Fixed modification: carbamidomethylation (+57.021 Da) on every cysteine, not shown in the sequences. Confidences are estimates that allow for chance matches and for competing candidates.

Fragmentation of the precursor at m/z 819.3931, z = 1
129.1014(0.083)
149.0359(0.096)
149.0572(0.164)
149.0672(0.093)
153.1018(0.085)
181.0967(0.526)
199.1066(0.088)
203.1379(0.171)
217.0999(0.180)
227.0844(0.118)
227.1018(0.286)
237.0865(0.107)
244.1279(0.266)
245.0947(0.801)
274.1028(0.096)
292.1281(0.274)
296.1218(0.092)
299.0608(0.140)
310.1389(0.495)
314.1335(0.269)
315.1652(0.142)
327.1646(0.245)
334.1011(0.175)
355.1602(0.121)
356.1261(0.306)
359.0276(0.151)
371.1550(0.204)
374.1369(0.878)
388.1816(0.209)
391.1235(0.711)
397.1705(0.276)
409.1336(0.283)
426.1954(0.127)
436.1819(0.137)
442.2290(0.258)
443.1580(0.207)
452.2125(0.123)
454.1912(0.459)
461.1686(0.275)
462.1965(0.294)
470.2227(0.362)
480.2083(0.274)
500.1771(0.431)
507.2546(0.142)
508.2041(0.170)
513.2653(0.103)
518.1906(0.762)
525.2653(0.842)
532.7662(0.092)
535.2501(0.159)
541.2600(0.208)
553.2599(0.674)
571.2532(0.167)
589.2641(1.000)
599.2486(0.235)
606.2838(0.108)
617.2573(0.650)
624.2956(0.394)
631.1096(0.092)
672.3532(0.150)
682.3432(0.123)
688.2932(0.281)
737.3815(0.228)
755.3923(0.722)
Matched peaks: 181.10: b2-64, 203.14: y2, 217.10: a2, 244.13: internal SGV, 245.09: b2, 274.10: internal ESG, 296.12: internal PES-18, 310.14: b3-64, 314.13: internal PES, 315.17: internal SGVA, 371.16: internal PESG, 374.14: b3, 397.17: b4-64, 443.16: b4-18, 454.19: b5-64, 461.17: b4, 470.22: internal PESGV, 500.18: b5-18, 518.19: b5, 541.26: internal PESGVA, 553.26: b6-64, 589.26: a6, 599.25: b6-18, 617.26: b6, 624.30: b7-64, 672.35: y7, 688.29: b7, 755.39: precursor-64
Leading candidate: M(+15.99)PESGVAL
Match probability: 99%
Chemical formula: C34H58N8O13S
Calculated monoisotopic mass: 818.3844 Da
Share of listed intensity explained: 61%
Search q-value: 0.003
From protein: Mitofusin-1 (MFN1, Q8IWA4)
Residues: 299-306

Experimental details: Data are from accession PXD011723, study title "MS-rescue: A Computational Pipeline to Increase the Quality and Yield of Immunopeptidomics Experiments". In terms of species, the sample is from Homo sapiens. The experiment did not involve protease digestion of the sample. Run on Orbitrap Fusion Lumos.